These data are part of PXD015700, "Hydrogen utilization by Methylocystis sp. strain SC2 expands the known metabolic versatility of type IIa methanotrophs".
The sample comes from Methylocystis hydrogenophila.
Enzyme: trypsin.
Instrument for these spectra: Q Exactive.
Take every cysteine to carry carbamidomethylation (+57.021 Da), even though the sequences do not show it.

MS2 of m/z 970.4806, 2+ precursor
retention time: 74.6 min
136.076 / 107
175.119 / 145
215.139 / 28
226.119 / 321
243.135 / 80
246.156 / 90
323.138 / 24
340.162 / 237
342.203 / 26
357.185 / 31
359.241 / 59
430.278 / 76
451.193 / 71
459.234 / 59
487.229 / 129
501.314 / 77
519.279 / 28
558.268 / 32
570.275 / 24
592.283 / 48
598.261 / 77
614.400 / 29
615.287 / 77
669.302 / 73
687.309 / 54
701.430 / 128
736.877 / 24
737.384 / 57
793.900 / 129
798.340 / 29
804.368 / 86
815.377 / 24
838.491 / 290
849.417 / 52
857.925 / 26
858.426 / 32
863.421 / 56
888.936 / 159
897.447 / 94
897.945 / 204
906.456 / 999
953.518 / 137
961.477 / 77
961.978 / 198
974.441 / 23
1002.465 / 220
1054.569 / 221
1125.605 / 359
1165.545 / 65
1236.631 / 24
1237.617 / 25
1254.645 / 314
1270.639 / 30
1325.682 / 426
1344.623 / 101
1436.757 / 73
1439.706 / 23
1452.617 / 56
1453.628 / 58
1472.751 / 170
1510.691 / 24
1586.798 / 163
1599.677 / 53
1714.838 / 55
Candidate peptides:
1. GAPQNFAEATDHSLAALAR (confidence 99%)
Mass error: -4.2 ppm; Intensity explained: 79%; Bond coverage: 17 of 18; Measured neutral mass: 1938.947 Da
Fragment assignments:
136.076 / 107 [?]
175.119 / 145 [y1+]
215.139 / 28 [?]
226.119 / 321 [b3+]
243.135 / 80 [?]
246.156 / 90 [y2+]
323.138 / 24 [?]
340.162 / 237 [internal PQN]
342.203 / 26 [?]
357.185 / 31 [?]
359.241 / 59 [y3+]
430.278 / 76 [y4+]
451.193 / 71 [b5-NH3+]
459.234 / 59 [?]
487.229 / 129 [internal PQNF]
501.314 / 77 [y5+]
519.279 / 28 [?]
558.268 / 32 [internal PQNFA]
570.275 / 24 [?]
592.283 / 48 [?]
598.261 / 77 [b6-NH3+]
614.400 / 29 [y6+]
615.287 / 77 [b6+]
669.302 / 73 [b7-NH3+]
687.309 / 54 [internal PQNFAE]
701.430 / 128 [y7+]
736.877 / 24 [y14++]
737.384 / 57 [?]
793.900 / 129 [y15++]
798.340 / 29 [b8-NH3+]
804.368 / 86 [?]
815.377 / 24 [b8+]
838.491 / 290 [y8+]
849.417 / 52 [y16-NH3++]
857.925 / 26 [y16++]
858.426 / 32 [y16++ 13C]
863.421 / 56 [?]
888.936 / 159 [?]
897.447 / 94 [y17-H2O++]
897.945 / 204 [y17-NH3++]
906.456 / 999 [y17++]
953.518 / 137 [y9+]
961.477 / 77 [precursor-H2O++]
961.978 / 198 [precursor-NH3++]
974.441 / 23 [?]
1002.465 / 220 [?]
1054.569 / 221 [y10+]
1125.605 / 359 [y11+]
1165.545 / 65 [?]
1236.631 / 24 [y12-H2O+]
1237.617 / 25 [y12-NH3+]
1254.645 / 314 [y12+]
1270.639 / 30 [?]
1325.682 / 426 [y13+]
1344.623 / 101 [?]
1436.757 / 73 [?]
1439.706 / 23 [?]
1452.617 / 56 [?]
1453.628 / 58 [?]
1472.751 / 170 [y14+]
1510.691 / 24 [b15+]
1586.798 / 163 [y15+]
1599.677 / 53 [?]
1714.838 / 55 [y16+]